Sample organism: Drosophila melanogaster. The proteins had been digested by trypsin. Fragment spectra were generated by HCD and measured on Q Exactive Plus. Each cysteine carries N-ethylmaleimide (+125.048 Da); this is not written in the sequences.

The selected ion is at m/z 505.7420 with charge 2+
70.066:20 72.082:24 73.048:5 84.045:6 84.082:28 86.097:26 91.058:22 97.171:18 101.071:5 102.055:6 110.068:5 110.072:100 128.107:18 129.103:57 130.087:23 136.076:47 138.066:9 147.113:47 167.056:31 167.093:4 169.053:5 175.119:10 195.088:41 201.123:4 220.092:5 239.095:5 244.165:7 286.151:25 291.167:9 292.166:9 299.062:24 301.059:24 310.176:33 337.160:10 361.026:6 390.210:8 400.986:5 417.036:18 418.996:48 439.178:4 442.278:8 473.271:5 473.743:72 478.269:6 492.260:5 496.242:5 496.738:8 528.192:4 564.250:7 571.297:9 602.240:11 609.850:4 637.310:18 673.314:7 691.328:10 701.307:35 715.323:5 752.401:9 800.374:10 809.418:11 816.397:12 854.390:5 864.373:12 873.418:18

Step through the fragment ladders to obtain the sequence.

Precursor at m/z 505.7420 and 2+, hence neutral mass 1009.469 Da.

y fragments, read from the C-terminus, starting with one water and one proton (19.018):
y1 147.113: +128.095 = K
y2 310.176: +163.063 = Y
y? 816.397: +506.221 = a stretch that the mass alone does not identify
y? 873.418: +57.021 = G
How far from the last y ion to MH+? 137.06 = H

Here is the b series, read from the N-terminus and starting from a proton (1.007):
b2 195.088: +194.081 = a gap that may be G + H (this step gives no order)
b4 439.178: +244.090 = a gap that may be M(+15.99) + P (this step gives no order)
b5 602.240: +163.062 = Y
b6 701.307: +99.067 = V
b7 864.373: +163.066 = Y
Remainder from the last b ion to MH+ minus water: 128.09 = K

Putting the steps together: HG[gap 244.090]YVYK. This is not a full sequence.

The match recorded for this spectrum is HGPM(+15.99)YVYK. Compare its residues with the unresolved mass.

The gap of 244.090 is PM(+15.99), calculated 244.088.
Peptide mass: 1009.469 Da (calculated).

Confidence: 0.99
Peak labels: [(110.07, "H immonium"), (473.74, "prec-CH4SO++"), (129.10, "y1-H2O"), (136.08, "Y immonium"), (147.11, "y1"), (195.09, "b2"), (701.31, "b6"), (310.18, "y2"), (84.08, "K-NH3 immonium"), (72.08, "V immonium"), (130.09, "y1-NH3"), (70.07, "P immonium"), (637.31, "b6-CH4SO"), (873.42, "y7"), (816.40, "y6"), (864.37, "b7"), (809.42, "y7-CH4SO"), (602.24, "b5"), (800.37, "b7-CH4SO"), (752.40, "y6-CH4SO"), (292.17, "y2-H2O"), (496.74, "prec-H2O++"), (673.31, "a6"), (220.09, "b4++"), (439.18, "b4"), (167.09, "a2")]